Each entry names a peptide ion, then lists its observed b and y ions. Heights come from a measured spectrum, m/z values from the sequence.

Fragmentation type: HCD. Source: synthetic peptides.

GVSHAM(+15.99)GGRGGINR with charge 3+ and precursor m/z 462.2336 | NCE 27
157.097  1447 <b2>
175.119  528 <y1>
244.129  393 <b3>
381.188  3704 <b4>
393.720  587 <y8 2+>
452.225  606 <b5>
467.238  1054 <y9 2+>
502.756  5076 <y10 2+>
516.289  476 <y5>
548.769  99 <b12 2+>
571.286  2860 <y11 2+>
605.791  863 <b13 2+>
614.802  10000 <y12 2+>

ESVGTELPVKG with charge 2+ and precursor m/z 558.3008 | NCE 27
204.134  3262 <y2>
217.082  1455 <b2>
303.203  319 <y3>
316.150  267 <b3>
372.219  210 <y7 2+>
373.172  118 <b4>
400.255  7085 <y4>
400.729  111 <y8 2+>
450.263  814 <y9 2+>
493.779  100 <y10 2+>
513.340  2174 <y5>
603.262  137 <b6>
642.382  2490 <y6>
716.346  228 <b7>
743.430  2382 <y7>
800.451  10000 <y8>
899.520  2546 <y9>
912.467  216 <b9>
986.552  416 <y10>

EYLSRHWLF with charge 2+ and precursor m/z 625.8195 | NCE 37
166.086  2737 <y1>
279.170  1056 <y2>
293.113  1589 <b2>
379.708  812 <y5 2+>
486.738  1130 <b7 2+>
543.280  539 <b8 2+>
649.330  5073 <b5>
758.410  3555 <y5>
786.389  10000 <b6>
845.442  4602 <y6>
958.526  5117 <y7>
972.469  1385 <b7>
1085.553  564 <b8>

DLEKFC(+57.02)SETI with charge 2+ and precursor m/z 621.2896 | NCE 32
132.102  5293 <y1>
229.118  4707 <b2>
233.150  10000 <y2>
358.161  1307 <b3>
397.181  288 <b6 2+>
449.224  99 <y4>
486.256  669 <b4>
505.218  286 <b8 2+>
555.742  708 <b9 2+>
609.255  258 <y5>
633.324  1891 <b5>
756.323  217 <y6>
793.355  1935 <b6>
880.387  1161 <b7>
884.418  1132 <y7>
1009.430  2101 <b8>
1013.461  1492 <y8>
1110.477  563 <b9>

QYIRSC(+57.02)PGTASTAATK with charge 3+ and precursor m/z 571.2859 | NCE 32
147.113  6196 <y1>
248.160  5166 <y2>
292.129  1016 <b2>
319.198  2568 <y3>
324.677  566 <b5 2+>
390.235  1104 <y4>
452.740  3936 <y10 2+>
491.282  2485 <y5>
578.314  9395 <y6>
648.346  3748 <b5>
649.352  9326 <y7>
654.322  2563 <y13 2+>
710.864  10000 <y14 2+>
750.399  5283 <y8>
807.421  3499 <y9>
808.377  3203 <b6>
904.473  4617 <y10>
962.451  674 <b8>

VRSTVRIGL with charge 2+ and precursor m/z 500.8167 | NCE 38
132.102  1483 <y1>
189.123  2244 <y2>
256.177  1267 <b2>
302.207  369 <y3>
343.209  349 <b3>
350.217  3196 <b6 2+>
435.269  711 <b8 2+>
451.283  1329 <y8 2+>
458.309  497 <y4>
543.325  1798 <b5>
557.377  862 <y5>
658.425  1779 <y6>
745.457  10000 <y7>

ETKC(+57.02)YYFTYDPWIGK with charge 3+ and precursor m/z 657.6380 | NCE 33
147.113  641 <y1>
204.134  2394 <y2>
300.679  895 <y5 2+>
317.218  2810 <y3>
359.193  75 <b3>
423.179  79 <b6 2+>
490.248  69 <y8 2+>
503.298  948 <y4>
519.223  375 <b4>
600.350  10000 <y5>
682.286  812 <b5>
715.377  2235 <y6>
845.350  831 <b6>
878.441  2086 <y7>
884.390  71 <b13 2+>
979.488  2018 <y8>
992.418  225 <b7>
1093.466  110 <b8>
1126.557  598 <y9>
1371.556  64 <b10>

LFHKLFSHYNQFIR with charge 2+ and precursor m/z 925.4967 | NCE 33
175.119  1602 <y1>
398.219  5581 <b3>
526.314  1987 <b4>
639.398  3394 <b5>
677.373  959 <y5>
726.891  2261 <y11 2+>
786.466  908 <b6>
795.420  4448 <y12 2+>
840.436  1571 <y6>
868.955  1362 <y13 2+>
977.495  2449 <y7>
1010.557  604 <b8>
1064.527  5430 <y8>
1211.596  8066 <y9>
1324.680  10000 <y10>
1452.775  4355 <y11>

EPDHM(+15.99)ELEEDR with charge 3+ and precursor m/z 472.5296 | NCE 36
175.119  6333 <y1>
227.103  196 <b2>
290.146  3982 <y2>
419.188  4614 <y3>
537.730  365 <y8 2+>
548.231  10000 <y4>
661.315  1552 <y5>
790.358  248 <y6>